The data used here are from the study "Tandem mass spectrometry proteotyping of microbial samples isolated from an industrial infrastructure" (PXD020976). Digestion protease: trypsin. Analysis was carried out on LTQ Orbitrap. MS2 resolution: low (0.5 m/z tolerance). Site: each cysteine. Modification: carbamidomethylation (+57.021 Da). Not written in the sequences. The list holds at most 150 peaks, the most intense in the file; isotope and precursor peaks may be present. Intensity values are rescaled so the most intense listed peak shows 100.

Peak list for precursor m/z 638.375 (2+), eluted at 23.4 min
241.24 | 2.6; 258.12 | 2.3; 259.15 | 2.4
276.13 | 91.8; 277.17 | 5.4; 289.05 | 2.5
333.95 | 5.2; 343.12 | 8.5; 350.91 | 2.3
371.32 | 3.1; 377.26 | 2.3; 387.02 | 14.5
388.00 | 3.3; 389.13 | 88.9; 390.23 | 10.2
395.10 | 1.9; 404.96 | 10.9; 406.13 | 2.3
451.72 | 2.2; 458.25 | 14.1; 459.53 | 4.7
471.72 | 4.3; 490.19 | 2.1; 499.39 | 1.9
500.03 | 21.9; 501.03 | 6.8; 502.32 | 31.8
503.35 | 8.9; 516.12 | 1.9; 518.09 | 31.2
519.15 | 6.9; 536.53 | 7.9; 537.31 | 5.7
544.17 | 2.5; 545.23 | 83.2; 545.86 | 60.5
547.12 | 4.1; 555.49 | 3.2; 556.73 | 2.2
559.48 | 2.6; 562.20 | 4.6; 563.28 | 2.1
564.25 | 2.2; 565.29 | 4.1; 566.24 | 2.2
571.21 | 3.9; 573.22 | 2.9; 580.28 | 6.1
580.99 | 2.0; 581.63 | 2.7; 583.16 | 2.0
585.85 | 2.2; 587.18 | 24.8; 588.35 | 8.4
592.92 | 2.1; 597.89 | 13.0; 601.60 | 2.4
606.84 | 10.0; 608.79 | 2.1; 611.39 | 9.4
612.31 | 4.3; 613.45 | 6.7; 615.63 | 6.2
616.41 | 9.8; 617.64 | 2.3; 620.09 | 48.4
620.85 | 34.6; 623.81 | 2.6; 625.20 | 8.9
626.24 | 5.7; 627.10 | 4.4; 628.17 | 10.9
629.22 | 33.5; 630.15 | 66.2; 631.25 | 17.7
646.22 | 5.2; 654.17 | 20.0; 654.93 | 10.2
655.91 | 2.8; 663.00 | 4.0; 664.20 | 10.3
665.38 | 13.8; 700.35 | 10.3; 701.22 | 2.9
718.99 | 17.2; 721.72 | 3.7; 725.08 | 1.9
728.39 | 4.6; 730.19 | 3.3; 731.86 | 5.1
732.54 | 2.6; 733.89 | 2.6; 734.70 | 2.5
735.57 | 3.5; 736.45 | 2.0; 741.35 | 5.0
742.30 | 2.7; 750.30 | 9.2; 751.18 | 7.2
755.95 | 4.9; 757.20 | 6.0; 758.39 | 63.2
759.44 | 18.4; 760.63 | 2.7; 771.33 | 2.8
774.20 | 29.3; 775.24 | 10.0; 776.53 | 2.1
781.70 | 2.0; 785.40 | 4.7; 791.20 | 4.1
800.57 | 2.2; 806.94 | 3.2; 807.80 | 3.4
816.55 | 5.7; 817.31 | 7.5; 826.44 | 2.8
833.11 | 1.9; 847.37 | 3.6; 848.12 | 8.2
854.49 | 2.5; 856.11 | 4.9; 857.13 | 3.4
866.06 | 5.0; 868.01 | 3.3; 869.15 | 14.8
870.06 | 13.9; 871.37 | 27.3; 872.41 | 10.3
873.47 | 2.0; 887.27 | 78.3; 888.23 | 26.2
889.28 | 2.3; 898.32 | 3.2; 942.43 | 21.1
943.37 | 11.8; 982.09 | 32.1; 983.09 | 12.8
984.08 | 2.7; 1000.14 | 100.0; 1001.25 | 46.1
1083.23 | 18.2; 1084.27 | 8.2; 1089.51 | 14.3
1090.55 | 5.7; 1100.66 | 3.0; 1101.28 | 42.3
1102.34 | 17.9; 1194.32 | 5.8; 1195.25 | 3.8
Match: SVFALQQIITR (confidence 99%)
Elemental formula: C58H98N16O16 | Calculated monoisotopic mass: 1274.7347 Da | Cleavages seen: 9 of 10
Fragment matches:
y2	276.13
y3	389.13
y9++	545.23
b8	887.27
y5	630.15
y6	758.39
b10	1101.28
prec-H2O++	629.22
y4	502.32
b5	518.09
b7	774.20
y7	871.37
b8 isotope	888.23
b5-H2O	500.03
y8	942.43
y6 isotope	759.44
b10 isotope	1102.34
y5 isotope	631.25
b4-H2O	387.02
y9	1089.51
y8 isotope	943.37
b4	404.96
b6-H2O	628.17
y7 isotope	872.41
y3 isotope	390.23
b7 isotope	775.24
y4 isotope	503.35
b5 isotope	519.15
b5-H2O isotope	501.03
b7-NH3	757.20
y9 isotope	1090.55
b3	333.95
b6	646.22
b4-H2O isotope	388.00
b4 isotope	406.13